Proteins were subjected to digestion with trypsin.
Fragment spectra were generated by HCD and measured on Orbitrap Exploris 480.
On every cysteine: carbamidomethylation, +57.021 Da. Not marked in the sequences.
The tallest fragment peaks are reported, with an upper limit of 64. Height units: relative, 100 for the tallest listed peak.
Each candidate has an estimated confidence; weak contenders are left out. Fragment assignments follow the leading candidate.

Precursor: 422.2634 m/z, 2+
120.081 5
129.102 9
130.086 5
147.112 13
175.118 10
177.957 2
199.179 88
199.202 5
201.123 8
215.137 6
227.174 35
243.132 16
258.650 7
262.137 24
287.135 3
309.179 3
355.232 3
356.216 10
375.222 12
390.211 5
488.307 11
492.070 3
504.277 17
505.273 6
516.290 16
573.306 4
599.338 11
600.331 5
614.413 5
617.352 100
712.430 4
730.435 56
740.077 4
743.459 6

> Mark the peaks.
147.112 -> y1; 262.137 -> y2; 375.222 -> y3; 488.307 -> y4; 617.352 -> y5; 309.179 -> y5^2+; 730.435 -> y6; 227.174 -> b2; 356.216 -> b3; 129.102 -> y1-H2O; 130.086 -> y1-NH3; 599.338 -> y5-H2O; 600.331 -> y5-NH3; 712.430 -> y6-H2O; 199.179 -> a2; 215.137 -> internal LE-CO; 243.132 -> internal LE

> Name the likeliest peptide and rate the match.
ILELIDK - highly likely

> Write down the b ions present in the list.
b2 and b3.

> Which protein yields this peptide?
ATP-dependent RNA helicase DHX34 (smgl-2, U4PRA5), residues 349 to 355; the same sequence is also encoded elsewhere (other genes: 2).

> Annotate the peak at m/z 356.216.
m/z 356.216 corresponds to b3, i.e. the first 3 residues (ILE), charge 1+.

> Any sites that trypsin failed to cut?
There are none.